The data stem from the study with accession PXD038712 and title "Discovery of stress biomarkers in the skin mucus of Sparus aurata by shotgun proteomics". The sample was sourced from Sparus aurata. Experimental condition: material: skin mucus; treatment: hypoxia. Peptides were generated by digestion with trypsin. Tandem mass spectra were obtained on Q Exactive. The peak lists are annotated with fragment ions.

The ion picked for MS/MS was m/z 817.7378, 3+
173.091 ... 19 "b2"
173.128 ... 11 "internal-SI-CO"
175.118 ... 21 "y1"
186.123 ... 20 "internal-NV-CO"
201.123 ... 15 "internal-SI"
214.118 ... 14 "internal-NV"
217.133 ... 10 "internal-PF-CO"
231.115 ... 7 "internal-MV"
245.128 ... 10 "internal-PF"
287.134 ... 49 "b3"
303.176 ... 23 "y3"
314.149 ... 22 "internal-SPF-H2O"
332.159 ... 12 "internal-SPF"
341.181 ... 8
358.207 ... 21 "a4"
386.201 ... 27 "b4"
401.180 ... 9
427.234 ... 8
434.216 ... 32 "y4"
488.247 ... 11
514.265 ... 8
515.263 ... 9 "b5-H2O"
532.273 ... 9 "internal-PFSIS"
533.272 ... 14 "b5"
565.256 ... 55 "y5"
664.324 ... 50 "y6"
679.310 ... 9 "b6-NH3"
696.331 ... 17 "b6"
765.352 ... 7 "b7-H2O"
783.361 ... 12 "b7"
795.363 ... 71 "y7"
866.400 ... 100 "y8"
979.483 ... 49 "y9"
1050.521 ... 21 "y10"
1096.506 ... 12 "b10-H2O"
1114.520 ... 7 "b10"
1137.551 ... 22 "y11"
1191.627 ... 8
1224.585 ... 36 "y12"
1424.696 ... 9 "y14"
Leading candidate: TANVFYSPFSISSALAMVMMGAR
Est. probability: 99%
Calculated mass: 2450.1796 Da
Intensity explained: 94%
Protein: Serpin B6 (LOC115569725, A0A671Z396)
Taxon: Sparus aurata
Measured neutral mass: 2450.192 Da
Order not fixed by the main ion series: T1-A2, P8-F9, G21-A22